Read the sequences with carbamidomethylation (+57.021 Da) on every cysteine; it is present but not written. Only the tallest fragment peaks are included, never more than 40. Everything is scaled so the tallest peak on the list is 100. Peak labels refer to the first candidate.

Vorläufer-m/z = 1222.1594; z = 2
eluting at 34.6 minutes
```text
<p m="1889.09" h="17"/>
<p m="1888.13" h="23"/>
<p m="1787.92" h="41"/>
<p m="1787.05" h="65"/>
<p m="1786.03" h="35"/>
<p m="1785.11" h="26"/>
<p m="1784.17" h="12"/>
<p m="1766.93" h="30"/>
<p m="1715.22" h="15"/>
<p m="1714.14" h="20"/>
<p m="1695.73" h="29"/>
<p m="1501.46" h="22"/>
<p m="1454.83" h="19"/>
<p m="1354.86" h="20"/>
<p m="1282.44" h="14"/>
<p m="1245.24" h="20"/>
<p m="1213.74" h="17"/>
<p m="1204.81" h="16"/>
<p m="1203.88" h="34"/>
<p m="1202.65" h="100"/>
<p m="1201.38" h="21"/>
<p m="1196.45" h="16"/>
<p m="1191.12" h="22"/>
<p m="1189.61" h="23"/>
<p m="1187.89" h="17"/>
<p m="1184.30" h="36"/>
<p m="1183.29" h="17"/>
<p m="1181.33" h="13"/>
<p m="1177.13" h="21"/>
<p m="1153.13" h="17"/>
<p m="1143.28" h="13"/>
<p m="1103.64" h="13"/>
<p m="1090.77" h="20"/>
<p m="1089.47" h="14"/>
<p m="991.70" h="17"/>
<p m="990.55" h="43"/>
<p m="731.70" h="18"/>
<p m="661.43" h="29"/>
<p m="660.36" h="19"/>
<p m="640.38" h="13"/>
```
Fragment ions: 640.38 (b7-H2O+) | 660.36 (y6+) | 990.55 (y10+) | 991.70 (y10+ M+1) | 1202.65 (y12+) | 1354.86 (b14+) | 1766.93 (b19-NH3+) | 1784.17 (b19+) | 1786.03 (y18+)
Shortlist:
#1 TATGLLTPTSGQLLVAGMAPSVETK, fairly high, 90%
Calculated monoisotopic mass: 2442.3040 Da
Error: +0.1 ppm
Cleavages seen: 5 of 24
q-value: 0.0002
Neutral mass: 2442.304 Da
Stretches of unproven order: T1-T7, P8-L13, A16-A19, P20-K25

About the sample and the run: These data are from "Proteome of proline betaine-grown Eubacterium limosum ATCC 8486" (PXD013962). The biological source of the sample is Eubacterium limosum. Sample details: strain: ATCC 8486; material: cells; medium: defined medium with 50 mM proline betaine; treatment: growth substrate proline betaine. Digested with trypsin. Spectrometer: Orbitrap Fusion. Fragment masses are of low resolution, good to about 0.5 m/z.